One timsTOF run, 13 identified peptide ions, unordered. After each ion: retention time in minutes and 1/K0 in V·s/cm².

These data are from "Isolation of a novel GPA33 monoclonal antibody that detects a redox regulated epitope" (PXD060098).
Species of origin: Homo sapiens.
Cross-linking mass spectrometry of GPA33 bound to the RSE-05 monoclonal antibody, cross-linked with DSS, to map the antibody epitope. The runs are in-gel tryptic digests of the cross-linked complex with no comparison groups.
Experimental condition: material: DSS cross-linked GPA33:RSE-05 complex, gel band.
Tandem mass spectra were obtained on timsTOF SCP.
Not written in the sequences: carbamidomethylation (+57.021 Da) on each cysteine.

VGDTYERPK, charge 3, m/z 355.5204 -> 1/K0 0.710, RT 14.8 min
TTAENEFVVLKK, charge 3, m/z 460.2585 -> 1/K0 0.743, RT 36.6 min
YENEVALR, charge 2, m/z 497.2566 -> 1/K0 0.862, RT 27.3 min
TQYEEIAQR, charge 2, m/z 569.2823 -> 1/K0 0.864, RT 24.6 min
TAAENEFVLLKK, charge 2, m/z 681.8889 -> 1/K0 0.986, RT 41.1 min
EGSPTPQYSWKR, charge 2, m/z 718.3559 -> 1/K0 0.975, RT 28.5 min
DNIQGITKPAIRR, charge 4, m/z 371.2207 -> 1/K0 0.721, RT 29.2 min
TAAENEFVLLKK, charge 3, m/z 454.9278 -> 1/K0 0.743, RT 41.1 min
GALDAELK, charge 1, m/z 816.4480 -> 1/K0 1.344, RT 30.3 min
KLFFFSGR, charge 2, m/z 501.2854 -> 1/K0 0.852, RT 46.1 min
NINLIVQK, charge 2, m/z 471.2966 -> 1/K0 0.816, RT 38.4 min
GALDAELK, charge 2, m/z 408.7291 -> 1/K0 0.780, RT 30.4 min
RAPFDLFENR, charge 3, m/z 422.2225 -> 1/K0 0.742, RT 50.4 min